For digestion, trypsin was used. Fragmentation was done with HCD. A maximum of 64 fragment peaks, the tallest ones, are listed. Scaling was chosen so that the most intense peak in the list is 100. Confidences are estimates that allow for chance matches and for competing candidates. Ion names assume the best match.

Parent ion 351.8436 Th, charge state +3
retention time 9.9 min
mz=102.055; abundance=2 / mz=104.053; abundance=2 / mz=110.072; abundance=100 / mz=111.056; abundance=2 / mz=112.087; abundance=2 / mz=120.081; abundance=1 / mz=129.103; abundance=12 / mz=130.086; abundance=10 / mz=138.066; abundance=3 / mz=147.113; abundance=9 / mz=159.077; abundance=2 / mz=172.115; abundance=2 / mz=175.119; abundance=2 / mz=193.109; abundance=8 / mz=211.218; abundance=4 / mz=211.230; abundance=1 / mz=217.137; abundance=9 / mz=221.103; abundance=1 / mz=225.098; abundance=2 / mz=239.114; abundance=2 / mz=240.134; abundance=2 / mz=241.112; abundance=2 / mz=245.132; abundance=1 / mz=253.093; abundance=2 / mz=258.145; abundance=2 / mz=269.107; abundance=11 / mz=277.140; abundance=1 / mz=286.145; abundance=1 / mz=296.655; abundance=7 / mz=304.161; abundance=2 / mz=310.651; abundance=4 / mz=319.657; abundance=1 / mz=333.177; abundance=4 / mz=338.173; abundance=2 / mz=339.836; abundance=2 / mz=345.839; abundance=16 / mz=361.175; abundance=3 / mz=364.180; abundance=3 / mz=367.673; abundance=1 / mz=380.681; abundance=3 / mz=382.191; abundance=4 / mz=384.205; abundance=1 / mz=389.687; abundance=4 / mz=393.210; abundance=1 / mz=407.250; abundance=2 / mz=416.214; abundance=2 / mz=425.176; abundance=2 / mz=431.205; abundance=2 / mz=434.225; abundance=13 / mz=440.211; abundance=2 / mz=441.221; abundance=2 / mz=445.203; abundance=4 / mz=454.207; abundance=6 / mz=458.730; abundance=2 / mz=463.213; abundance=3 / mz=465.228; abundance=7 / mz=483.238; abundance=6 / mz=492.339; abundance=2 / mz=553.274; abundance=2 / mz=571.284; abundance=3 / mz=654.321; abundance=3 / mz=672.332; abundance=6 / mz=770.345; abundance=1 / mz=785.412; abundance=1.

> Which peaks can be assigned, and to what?
147.11: y1 | 333.18: y3 | 434.23: y4 | 571.28: y5 | 286.15: y5²⁺ | 672.33: y6 | 785.41: y7 | 393.21: y7²⁺ | 458.73: y8²⁺ | 269.11: b2 | 382.19: b3 | 483.24: b4 | 310.65: b5²⁺ | 361.18: b6²⁺ | 389.69: b7²⁺ | 454.21: b8²⁺ | 129.10: y1-H2O | 130.09: y1-NH3 | 258.15: y2-H2O | 416.21: y4-H2O | 553.27: y5-H2O | 277.14: y5-H2O²⁺ | 654.32: y6-H2O | 384.21: y7-H2O²⁺ | 364.18: b3-H2O | 465.23: b4-H2O | 380.68: b7-H2O²⁺ | 445.20: b8-H2O²⁺ | 241.11: a2 | 345.84: precursor-H2O³⁺ | 159.08: internal TG | 217.14: internal MI-CO | 221.10: internal TH-H2O | 239.11: internal TH | 245.13: internal MI | 425.18: internal HTGE | 102.06: immonium E | 104.05: immonium M | 110.07: immonium H

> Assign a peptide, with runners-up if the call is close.
HMITHTGEK (99%)

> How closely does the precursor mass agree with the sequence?
theoretical_mz=351.8430; error=+1.6 ppm.

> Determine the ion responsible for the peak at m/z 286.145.
For m/z 286.145, the assignment is y5²⁺: the last 5 residues (HTGEK), charge 2+.

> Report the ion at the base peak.
The identity of the m/z 110.072 peak is immonium H: the immonium ion of histidine.